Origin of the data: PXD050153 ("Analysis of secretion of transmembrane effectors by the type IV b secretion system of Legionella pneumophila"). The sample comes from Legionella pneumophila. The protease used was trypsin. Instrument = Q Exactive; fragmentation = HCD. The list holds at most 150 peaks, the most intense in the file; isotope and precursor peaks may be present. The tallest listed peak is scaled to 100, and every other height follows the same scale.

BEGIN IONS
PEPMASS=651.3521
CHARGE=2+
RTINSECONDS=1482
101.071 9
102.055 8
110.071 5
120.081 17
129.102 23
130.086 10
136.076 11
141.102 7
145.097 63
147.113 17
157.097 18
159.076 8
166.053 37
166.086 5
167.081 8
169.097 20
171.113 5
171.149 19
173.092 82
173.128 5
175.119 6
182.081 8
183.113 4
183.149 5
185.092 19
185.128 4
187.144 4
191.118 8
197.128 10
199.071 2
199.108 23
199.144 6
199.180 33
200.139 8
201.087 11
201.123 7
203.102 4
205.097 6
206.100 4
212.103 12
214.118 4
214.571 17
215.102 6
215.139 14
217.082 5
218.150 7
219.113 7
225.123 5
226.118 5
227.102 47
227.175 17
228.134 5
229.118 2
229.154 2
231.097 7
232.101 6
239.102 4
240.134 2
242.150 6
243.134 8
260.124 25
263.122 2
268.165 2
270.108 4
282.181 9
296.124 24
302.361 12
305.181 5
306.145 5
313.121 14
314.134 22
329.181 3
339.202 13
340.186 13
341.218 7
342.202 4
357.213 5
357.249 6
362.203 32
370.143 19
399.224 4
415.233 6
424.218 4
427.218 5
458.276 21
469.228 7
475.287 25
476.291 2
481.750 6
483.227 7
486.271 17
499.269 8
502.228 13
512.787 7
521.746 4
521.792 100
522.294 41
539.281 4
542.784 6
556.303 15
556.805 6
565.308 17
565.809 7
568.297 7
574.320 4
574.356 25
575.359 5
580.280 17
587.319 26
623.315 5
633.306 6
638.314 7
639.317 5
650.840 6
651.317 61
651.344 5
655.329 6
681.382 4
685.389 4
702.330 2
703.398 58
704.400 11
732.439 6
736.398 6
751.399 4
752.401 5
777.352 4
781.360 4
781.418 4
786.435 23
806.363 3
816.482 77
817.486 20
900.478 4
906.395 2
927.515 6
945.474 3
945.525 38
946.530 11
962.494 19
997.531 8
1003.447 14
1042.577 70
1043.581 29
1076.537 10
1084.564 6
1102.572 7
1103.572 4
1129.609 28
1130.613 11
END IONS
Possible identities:
#1 TASPELEVIGSAK (tentative, 50%)
#2 TASPEIEVIGSAK (tentative, 50%)
The sequence fits with Ile and with Leu.
Assigned peaks (top candidate): 147.113: y1, 218.150: y2, 305.181: y3, 362.203: y4, 475.287: y5, 574.356: y6, 703.398: y7, 816.482: y8, 945.525: y9, 1042.577: y10, 521.792: y10²⁺, 1129.609: y11, 565.308: y11²⁺, 173.092: b2, 260.124: b3, 129.102: y1-H2O, 130.086: y1-NH3, 200.139: y2-H2O, 201.123: y2-NH3, 685.389: y7-H2O, 927.515: y9-H2O, 512.787: y10-H2O²⁺, 556.303: y11-H2O²⁺, 145.097: a2, 157.097: int. SP-CO, 159.076: int. AS, 167.081: int. SP-H2O, 171.113: int. IG, 185.092: int. SP, 199.108: int. PE-CO, 215.139: int. EL-CO, 225.123: int. EL-H2O, 227.102: int. PE, 229.118: int. EV, 243.134: int. EL, 296.124: int. SPE-H2O, 314.134: int. SPE, 329.181: int. IGSA, 340.186: int. PEL, 342.202: int. LEV, 357.213: int. VIGS, 399.224: int. EVIG, 427.218: int. SPEL, 469.228: int. PELE, 568.297: int. PELEV, 681.382: int. PELEVI, 102.055: imm E, 476.291: y5 isotope, 522.294: y10²⁺ isotope, 556.805: y11-H2O²⁺ isotope, 565.809: y11²⁺ isotope, 575.359: y6 isotope, 704.400: y7 isotope, 817.486: y8 isotope, 946.530: y9 isotope, 1043.581: y10 isotope, 1130.613: y11 isotope